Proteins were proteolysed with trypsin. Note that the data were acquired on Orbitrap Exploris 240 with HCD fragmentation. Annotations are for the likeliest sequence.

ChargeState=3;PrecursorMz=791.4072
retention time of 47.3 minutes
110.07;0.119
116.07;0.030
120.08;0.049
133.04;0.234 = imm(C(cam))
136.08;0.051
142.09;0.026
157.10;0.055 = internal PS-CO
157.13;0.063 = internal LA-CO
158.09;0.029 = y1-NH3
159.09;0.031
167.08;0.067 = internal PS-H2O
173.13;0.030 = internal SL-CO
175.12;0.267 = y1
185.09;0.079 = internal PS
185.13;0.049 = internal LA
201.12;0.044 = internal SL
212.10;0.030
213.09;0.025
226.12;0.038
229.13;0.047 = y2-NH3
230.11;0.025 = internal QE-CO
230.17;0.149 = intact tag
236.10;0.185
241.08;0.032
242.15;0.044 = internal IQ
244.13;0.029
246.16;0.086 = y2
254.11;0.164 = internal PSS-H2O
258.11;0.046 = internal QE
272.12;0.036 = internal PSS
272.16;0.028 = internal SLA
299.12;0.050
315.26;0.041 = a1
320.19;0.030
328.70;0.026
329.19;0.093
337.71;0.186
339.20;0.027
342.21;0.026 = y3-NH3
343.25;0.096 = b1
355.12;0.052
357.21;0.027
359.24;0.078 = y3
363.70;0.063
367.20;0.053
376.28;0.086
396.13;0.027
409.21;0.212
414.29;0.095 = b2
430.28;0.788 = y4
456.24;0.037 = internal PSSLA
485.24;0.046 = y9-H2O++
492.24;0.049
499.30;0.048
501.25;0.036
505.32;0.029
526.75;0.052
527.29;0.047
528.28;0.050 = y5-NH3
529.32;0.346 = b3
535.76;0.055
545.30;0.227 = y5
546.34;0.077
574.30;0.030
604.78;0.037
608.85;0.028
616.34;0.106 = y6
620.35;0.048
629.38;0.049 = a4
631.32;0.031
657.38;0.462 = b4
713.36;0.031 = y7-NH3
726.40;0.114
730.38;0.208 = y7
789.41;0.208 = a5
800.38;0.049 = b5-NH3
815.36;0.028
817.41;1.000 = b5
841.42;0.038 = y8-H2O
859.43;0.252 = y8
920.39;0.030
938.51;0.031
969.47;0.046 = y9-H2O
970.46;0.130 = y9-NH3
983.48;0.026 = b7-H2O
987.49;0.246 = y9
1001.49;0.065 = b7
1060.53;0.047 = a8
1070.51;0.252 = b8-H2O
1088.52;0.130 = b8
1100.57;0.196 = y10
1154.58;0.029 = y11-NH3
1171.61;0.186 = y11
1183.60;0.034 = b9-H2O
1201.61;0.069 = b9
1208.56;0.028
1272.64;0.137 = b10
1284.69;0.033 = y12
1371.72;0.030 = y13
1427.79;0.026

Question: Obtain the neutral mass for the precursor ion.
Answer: Take the m/z, subtract 1.00728, multiply what remains by 3, and you get 2371.200 Da.

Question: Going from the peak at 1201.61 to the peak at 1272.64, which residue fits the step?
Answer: Here the gap is 71.03, a match for alanine (A) with its residue mass of 71.04.

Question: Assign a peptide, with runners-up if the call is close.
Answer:
  (tmt)-IADQC(cam)PSSLAIQENAN(deam)ALAR (0.99)

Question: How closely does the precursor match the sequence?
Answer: Against the calculated m/z of 791.4074, the error is -0.3 ppm.